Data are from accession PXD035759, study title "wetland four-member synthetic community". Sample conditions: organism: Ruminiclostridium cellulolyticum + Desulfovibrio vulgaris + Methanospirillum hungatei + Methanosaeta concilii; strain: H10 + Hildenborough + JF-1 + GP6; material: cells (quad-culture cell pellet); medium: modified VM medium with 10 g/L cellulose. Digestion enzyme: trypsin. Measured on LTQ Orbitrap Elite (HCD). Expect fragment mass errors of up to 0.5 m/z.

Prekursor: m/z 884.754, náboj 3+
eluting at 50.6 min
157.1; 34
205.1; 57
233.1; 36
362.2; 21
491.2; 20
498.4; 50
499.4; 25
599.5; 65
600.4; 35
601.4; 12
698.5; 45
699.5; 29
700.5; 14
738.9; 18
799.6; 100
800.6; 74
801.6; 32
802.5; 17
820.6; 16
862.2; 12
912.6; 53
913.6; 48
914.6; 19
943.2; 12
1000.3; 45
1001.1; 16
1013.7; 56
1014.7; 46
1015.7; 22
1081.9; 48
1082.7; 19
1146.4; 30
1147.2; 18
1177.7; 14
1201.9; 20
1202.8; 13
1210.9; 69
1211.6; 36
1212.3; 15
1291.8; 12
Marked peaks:
* 498.4 = y4
* 599.5 = y5 +T
* 698.5 = y6 +V
* 799.6 = y7 +T
* 912.6 = y8 +L
* 1013.7 = y9 +T
* 943.2 = y16^2
* 1000.3 = y17^2 +N
* 1081.9 = y18^2 +Y
* 1146.4 = y19^2 +E
* 1210.9 = y20^2 +E
* 233.1 = b2 +TM
* 362.2 = b3 +E
* 491.2 = b4 +E
* 738.9 = b12^2
* 820.6 = b13^2 +Y
* 157.1 = y1-H2O
* 205.1 = a2
* 1014.7 = y9 13C
Rank 1: TMEEYNDTDIQNYTLTVTPILR, carrying a sodium ion in place of a proton (+21.982 Da) at an undetermined site
How sure: fairly high, 90%
From protein: Peptidase domain protein (Ccel_2583, B8I6R9); Residues: 322-343; Taxon: Ruminiclostridium cellulolyticum; Measured neutral mass: 2651.240 Da